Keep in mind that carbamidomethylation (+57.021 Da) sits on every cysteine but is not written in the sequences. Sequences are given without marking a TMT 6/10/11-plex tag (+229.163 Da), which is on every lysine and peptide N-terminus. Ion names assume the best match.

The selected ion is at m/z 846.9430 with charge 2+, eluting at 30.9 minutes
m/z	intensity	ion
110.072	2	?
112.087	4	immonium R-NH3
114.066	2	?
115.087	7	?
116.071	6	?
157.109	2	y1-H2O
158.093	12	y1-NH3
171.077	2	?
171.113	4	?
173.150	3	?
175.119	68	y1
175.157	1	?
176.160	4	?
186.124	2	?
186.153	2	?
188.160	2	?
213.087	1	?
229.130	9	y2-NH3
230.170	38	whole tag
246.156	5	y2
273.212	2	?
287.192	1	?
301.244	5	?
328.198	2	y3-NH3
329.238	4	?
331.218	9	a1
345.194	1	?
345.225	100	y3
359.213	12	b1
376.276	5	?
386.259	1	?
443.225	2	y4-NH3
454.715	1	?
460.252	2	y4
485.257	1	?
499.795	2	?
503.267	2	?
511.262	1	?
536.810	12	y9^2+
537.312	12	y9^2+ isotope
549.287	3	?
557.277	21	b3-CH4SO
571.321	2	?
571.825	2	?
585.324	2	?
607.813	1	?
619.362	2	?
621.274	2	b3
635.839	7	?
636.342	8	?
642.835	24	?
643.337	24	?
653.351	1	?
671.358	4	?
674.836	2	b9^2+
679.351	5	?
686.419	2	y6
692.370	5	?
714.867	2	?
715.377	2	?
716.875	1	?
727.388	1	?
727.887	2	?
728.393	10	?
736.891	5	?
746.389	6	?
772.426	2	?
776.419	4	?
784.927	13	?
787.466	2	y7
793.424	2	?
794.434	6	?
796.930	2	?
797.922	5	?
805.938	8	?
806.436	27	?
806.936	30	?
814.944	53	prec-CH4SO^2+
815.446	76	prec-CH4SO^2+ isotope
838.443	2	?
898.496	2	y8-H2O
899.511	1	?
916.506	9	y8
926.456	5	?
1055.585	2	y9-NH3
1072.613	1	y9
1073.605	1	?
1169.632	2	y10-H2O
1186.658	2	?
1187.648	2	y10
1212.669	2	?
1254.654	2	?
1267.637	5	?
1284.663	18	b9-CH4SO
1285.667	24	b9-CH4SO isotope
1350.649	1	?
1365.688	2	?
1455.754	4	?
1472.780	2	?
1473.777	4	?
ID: EM[Oxidation]DRETLIDVAR
Posterior probability: 0.99
Chemical formula: C67[13C]4H122N19[15N]O25S
Matched intensity: 61%
Bond coverage: 10 of 11
Protein match: T-complex protein 1 subunit zeta (Cct6a, P80317)
Protein positions: 142-153
Species: Mus musculus
Observed mass: 1691.871 Da

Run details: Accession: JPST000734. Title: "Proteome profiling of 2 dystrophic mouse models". The biological material was derived from Mus musculus. The sample: strain: C57BL/6 background; material: tibialis anterior muscle; health: mixed: healthy and Duchenne muscular dystrophy models; time: 80 weeks of age; multiplexed genotypes: wild type, mdx, mdx52 (3 mice each); fraction: IEF fraction 31. Digestion of the proteins employed trypsin. Fragment spectra were generated by HCD and measured on Q Exactive.